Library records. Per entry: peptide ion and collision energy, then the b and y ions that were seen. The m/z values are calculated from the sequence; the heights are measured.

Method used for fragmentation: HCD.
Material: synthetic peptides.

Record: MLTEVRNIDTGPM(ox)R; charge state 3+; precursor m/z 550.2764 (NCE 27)
245.13 : 12 b2
346.18 : 2 b3
476.23 : 2 y4
538.27 : 3 y9(2+)
577.28 : 8 y5
587.80 : 10 y10(2+)
652.32 : 10 y11(2+)
692.30 : 4 y6
702.85 : 100 y12(2+)
759.39 : 25 y13(2+)

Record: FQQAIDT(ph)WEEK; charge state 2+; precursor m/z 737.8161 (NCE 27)
147.11 : 11 y1
276.13 : 100 b2
404.19 : 27 b3
405.20 : 11 y3
475.23 : 30 b4
588.31 : 11 b5
887.32 : 34 y6
1000.40 : 39 y7
1071.44 : 63 y8
1199.50 : 17 y9

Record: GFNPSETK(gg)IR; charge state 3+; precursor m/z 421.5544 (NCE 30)
175.12 : 24 y1
205.10 : 35 b2
288.20 : 42 y2
319.14 : 7 b3
472.76 : 100 y7(2+)
529.78 : 7 y8(2+)
530.34 : 18 y3
631.39 : 52 y4
760.43 : 60 y5
847.46 : 99 y6
944.52 : 11 y7

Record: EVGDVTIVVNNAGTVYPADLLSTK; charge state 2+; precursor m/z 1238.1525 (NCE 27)
147.11 : 3 y1
229.12 : 3 b2
248.16 : 7 y2
335.19 : 31 y3
401.17 : 16 b4
448.28 : 13 y4
500.24 : 17 b5
561.36 : 16 y5
601.28 : 17 b6
668.36 : 5 y13(2+)
676.39 : 8 y6
714.37 : 35 b7
747.42 : 3 y7
782.40 : 1 y15(2+)
813.44 : 32 b8
844.48 : 100 y8
912.50 : 15 b9
1007.54 : 77 y9
1026.55 : 4 b10
1106.61 : 18 y10
1140.59 : 5 b11
1207.66 : 12 y11
1211.63 : 10 b12
1264.68 : 40 y12
1268.65 : 1 b13
1335.72 : 20 y13
1369.70 : 2 b14
1449.76 : 18 y14
1468.76 : 3 b15
1563.80 : 41 y15
1631.83 : 3 b16
1662.87 : 38 y16
1761.94 : 28 y17
1875.02 : 4 y18
1976.07 : 4 y19

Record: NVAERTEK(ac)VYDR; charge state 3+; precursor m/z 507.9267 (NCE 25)
214.12 : 8 b2
453.21 : 3 y3
552.28 : 2 y4
554.79 : 2 y8(2+)
619.31 : 10 y9(2+)
654.83 : 100 y10(2+)
704.36 : 3 y11(2+)
722.38 : 1 y5

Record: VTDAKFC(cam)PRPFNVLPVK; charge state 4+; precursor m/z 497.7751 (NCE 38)
147.11 : 73 y1
172.12 : 2 y3(2+)
201.12 : 17 b2
246.18 : 25 y2
316.15 : 4 b3
343.23 : 100 y3
387.19 : 3 b4
456.32 : 10 y4
460.22 : 4 b8(2+)
534.64 : 4 y13(3+)
538.27 : 2 b9(2+)
555.39 : 2 y5
558.32 : 4 y14(3+)
583.86 : 12 y10(2+)
586.80 : 2 b10(2+)
596.66 : 2 y15(3+)
630.34 : 13 y16(3+)
660.33 : 3 b11(2+)
662.35 : 2 b6
663.87 : 12 y11(2+)
717.35 : 42 b12(2+)
737.41 : 31 y12(2+)
766.89 : 3 b13(2+)
801.45 : 6 y13(2+)
836.97 : 4 y14(2+)
913.55 : 2 y8
919.43 : 20 b8
1166.70 : 3 y10
1433.70 : 3 b12

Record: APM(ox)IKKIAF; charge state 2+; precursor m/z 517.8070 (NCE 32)
166.09 : 56 y1
169.10 : 13 b2
237.12 : 28 y2
316.13 : 53 b3
399.75 : 33 b7(2+)
433.76 : 11 y7(2+)
435.27 : 16 b8(2+)
478.30 : 11 y4
482.29 : 100 y8(2+)
606.40 : 14 y5
685.41 : 11 b6
719.48 : 14 y6
798.49 : 12 b7
866.52 : 15 y7

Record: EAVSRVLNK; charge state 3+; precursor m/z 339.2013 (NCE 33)
147.11 : 53 y1
201.09 : 2 b2
261.16 : 31 y2
315.21 : 32 y5(2+)
358.72 : 100 y6(2+)
374.24 : 9 y3
408.26 : 37 y7(2+)
443.78 : 6 y8(2+)
473.31 : 17 y4
629.41 : 3 y5
716.44 : 25 y6

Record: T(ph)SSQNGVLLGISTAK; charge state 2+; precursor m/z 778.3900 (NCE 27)
147.11 : 22 y1
218.15 : 17 y2
269.05 : 10 b2
319.20 : 10 y3
406.23 : 60 y4
519.31 : 13 y5
576.34 : 80 y6
600.85 : 29 y12(2+)
689.42 : 53 y7
802.50 : 100 y8
901.57 : 27 y9
958.59 : 61 y10
1072.64 : 43 y11
1200.69 : 40 y12

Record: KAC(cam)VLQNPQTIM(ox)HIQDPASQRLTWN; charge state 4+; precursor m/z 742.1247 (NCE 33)
133.06 : 100 y1
200.14 : 7 b2
286.66 : 9 b5(2+)
319.14 : 21 y2
350.69 : 5 b6(2+)
360.17 : 17 b3
407.72 : 9 b7(2+)
456.24 : 11 b8(2+)
459.24 : 60 b4
533.27 : 5 y4
536.78 : 23 y9(2+)
572.32 : 60 b5
689.37 : 14 y5
700.38 : 51 b6
718.02 : 15 y18(3+)
769.38 : 15 b13(2+)
783.39 : 12 y13(2+)
811.74 : 5 b21(3+)
814.42 : 63 b7
817.43 : 15 y6
825.93 : 8 b14(2+)
856.91 : 9 y14(2+)
869.44 : 9 y22(3+)
883.12 : 6 b23(3+)
904.46 : 49 y7
947.47 : 26 b16(2+)
963.98 : 17 y16(2+)
975.50 : 16 y8
1072.55 : 57 y9
1076.53 : 16 y18(2+)
1187.58 : 13 y10
1315.64 : 9 y11